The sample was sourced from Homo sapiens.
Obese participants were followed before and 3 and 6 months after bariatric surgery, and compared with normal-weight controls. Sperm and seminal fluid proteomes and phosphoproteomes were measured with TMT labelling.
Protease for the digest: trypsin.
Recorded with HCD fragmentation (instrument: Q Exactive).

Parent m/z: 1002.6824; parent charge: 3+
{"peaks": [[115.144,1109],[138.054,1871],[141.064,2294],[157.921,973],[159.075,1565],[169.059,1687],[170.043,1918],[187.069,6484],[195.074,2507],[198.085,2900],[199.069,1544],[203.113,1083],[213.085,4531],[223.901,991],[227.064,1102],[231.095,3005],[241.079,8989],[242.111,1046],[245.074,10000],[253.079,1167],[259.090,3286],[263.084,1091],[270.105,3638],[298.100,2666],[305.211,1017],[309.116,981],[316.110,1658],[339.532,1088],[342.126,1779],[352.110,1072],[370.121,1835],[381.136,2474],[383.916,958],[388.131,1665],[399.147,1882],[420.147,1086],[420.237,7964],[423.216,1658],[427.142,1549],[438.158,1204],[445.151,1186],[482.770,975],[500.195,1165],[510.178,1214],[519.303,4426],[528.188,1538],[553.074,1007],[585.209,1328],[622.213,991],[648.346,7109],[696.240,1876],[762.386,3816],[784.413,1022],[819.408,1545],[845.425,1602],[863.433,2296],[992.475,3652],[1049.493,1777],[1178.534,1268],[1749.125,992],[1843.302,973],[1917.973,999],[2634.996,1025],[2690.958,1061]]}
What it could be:
#1 (tmtpro)-DVEGGTEGEGT(ph)EEGEET(ph)EGEEEED, 0.90
PTMs: a TMTpro tag on the N-terminus, phosphorylation on T11 and phosphorylation on T17
Formula: C105[13C]7H171N25[15N]2O65P2
Calculated monoisotopic mass: 3005.0556 Da
Mass error: -10.1 ppm
Matched intensity: 39%
Bond coverage: 9 of 23
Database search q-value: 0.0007
Organism: Homo sapiens
Order not fixed by the main ion series: G10-E22, E23-D24
Assignments:
y2-H2O	245.074
b1	420.237
b3	648.346
b2	519.303
b5	762.386
b7	992.475
EGE-H2O internal	298.100
b6	863.433
EEE-H2O internal	370.121
b8	1049.493
EEE internal	388.131
EGE internal	316.110
b6-H2O	845.425
b9	1178.534
EEGE internal	445.151
y2	263.084
tag ion	305.211